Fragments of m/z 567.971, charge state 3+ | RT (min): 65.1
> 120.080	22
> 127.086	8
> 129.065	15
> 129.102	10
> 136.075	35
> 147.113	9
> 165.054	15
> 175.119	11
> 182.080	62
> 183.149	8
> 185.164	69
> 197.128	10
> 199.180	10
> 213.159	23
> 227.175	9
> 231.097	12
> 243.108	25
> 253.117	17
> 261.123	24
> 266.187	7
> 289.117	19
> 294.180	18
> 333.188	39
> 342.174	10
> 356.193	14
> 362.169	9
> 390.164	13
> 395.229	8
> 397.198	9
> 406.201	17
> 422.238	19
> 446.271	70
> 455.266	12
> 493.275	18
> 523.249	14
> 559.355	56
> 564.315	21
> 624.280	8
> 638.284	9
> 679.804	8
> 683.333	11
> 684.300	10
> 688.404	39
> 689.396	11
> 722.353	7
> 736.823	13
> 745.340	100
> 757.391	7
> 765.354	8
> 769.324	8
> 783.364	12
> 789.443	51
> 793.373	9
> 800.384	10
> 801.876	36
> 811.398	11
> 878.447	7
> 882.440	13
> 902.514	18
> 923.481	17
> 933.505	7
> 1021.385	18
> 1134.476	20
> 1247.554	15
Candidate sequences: {"GAGTNEK[+43.0058]VLTEIIASR": "probable, 85%"}
PTMs: carbamylation on K7
Elemental formula: C71H124N22O26
Calculated monoisotopic mass: 1700.9057 Da
Matched intensity: 26%
Cleavages seen: 8 of 15
Protein: Annexin A5 (ANXA5, P08758)
Position in protein: 102-117
Residues the ladder does not order: G1-A2, G3-V8, A14-S15
Peak labels: b2 at 129.065, y1 at 175.119, y3 at 333.188, y7^2 at 395.229, y4 at 446.271, y5 at 559.355, b7-NH3 at 684.300, y6 at 688.404, b8-NH3 at 783.364, y7 at 789.443, b8 at 800.384

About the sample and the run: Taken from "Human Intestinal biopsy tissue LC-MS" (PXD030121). Sample from Homo sapiens. Recorded for this sample: material: colon biopsy tissue; clinical group: severe ulcerative colitis; treatment: none (no infliximab history). Proteolysis: trypsin. Instrument used: Orbitrap Exploris 480. Fragmentation used: HCD.